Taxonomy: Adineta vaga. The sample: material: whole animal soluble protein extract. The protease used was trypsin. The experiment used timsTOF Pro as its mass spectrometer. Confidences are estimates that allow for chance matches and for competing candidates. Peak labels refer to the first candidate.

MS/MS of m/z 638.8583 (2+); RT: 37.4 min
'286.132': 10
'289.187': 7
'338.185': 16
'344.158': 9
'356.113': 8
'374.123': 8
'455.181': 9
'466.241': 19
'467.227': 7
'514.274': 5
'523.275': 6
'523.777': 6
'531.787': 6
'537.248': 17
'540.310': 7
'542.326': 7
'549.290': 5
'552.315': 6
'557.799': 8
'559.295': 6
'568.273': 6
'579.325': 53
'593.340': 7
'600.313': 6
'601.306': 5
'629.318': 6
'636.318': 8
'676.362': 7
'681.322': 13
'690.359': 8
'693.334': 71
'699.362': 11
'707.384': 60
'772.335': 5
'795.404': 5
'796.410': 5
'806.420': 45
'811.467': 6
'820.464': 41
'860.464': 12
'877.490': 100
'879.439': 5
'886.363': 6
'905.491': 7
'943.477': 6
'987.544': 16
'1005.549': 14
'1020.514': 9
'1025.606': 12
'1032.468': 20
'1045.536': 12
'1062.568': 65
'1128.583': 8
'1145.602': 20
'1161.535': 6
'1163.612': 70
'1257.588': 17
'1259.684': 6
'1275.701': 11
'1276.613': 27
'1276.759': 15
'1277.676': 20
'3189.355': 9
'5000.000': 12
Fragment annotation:
338.185: y2
466.241: y3
579.325: y4
707.384: y5
820.464: y6
877.490: y7
1005.549: y8
1062.568: y9
531.787: y9^2
1163.612: y10
811.467: b8
690.359: y5-NH3
860.464: y7-NH3
1045.536: y9-NH3
523.275: y9-NH3^2
1145.602: y10-H2O
552.315: b6-H2O
344.158: internal TGQG
523.777: y9-NH3^2 M+1
What it could be:
- ITGQGLQIQYR [0.99]
Elemental formula: C56H93N17O17; Monoisotopic mass: 1275.6935 Da; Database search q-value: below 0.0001; Order not fixed by the main ion series: Y10-R11
Probably mixed in: EEDVLGVC(cam)TTR (2+), giving y4 537.248, y5 636.318, y6 693.334, y7 806.420, y8 905.491, y9 1020.514